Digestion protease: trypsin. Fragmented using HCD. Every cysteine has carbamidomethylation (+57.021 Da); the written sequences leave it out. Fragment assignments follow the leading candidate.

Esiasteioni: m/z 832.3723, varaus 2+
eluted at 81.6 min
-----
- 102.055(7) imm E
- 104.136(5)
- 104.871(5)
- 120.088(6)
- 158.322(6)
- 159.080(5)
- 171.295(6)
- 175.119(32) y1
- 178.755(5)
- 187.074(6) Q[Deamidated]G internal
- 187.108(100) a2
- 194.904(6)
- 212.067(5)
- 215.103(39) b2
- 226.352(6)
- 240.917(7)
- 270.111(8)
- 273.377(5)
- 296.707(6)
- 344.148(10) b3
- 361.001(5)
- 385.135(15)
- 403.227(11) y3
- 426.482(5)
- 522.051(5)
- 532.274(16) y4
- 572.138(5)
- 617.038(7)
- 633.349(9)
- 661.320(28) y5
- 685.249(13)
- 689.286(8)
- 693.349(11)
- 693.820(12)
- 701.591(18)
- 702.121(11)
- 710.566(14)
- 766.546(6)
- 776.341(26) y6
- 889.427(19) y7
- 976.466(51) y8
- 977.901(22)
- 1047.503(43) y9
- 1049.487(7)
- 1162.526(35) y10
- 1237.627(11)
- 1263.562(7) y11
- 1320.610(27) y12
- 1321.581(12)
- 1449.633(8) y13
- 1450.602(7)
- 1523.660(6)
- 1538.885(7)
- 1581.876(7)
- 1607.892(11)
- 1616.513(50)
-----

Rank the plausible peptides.
DVQ[Deamidated]GTDASLDEELDR (0.99)

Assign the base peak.
m/z 187.108 is assigned as a2, that is, the first 2 residues (DV), charge 1+, minus CO.